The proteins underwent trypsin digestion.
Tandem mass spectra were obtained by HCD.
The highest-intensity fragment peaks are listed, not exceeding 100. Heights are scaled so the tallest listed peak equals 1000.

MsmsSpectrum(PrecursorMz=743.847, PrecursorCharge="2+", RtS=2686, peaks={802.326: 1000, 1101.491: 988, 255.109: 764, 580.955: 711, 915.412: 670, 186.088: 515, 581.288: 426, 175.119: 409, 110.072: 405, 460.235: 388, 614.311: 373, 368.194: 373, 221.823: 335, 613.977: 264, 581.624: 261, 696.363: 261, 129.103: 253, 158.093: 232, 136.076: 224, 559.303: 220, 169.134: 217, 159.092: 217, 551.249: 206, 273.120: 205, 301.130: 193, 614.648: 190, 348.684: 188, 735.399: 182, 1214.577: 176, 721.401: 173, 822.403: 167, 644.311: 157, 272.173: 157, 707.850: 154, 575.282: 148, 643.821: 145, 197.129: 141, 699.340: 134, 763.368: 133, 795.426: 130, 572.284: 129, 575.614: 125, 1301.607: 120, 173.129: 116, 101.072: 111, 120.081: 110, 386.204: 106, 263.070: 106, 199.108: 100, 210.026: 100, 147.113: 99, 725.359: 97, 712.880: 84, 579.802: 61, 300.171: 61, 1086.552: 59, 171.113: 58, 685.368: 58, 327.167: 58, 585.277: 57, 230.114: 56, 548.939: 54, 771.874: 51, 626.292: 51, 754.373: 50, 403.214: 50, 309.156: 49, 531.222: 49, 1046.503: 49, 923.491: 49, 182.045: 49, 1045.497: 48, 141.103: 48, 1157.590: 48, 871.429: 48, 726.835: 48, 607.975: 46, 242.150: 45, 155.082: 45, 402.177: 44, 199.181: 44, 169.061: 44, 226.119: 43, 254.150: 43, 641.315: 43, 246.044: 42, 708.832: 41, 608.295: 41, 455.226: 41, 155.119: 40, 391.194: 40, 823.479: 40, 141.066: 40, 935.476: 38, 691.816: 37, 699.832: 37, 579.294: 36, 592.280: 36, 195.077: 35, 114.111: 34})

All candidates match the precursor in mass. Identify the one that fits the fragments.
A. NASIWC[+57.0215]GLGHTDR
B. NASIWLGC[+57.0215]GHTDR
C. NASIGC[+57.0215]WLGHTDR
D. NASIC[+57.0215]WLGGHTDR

NASIWLGC[+57.0215]GHTDR, choice B. How many b and y ions does each candidate match? 12 for A, 14 for B, 10 for C and 10 for D.

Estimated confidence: confident, 99%
Peak labels: 110.072 (H immonium) | 158.093 (a2) | 159.092 (W immonium) | 169.061 (b2-NH3) | 171.113 (LG internal) | 175.119 (y1) | 186.088 (b2) | 255.109 (b3-H2O) | 273.120 (b3) | 300.171 (IW internal) | 368.194 (b4-H2O) | 386.204 (b4) | 391.194 (y3) | 551.249 (y9(2+)) | 572.284 (b5) | 585.277 (y5) | 685.368 (b6) | 725.359 (b7-NH3) | 802.326 (y7) | 915.412 (y8) | 1101.491 (y9) | 1214.577 (y10) | 1301.607 (y11)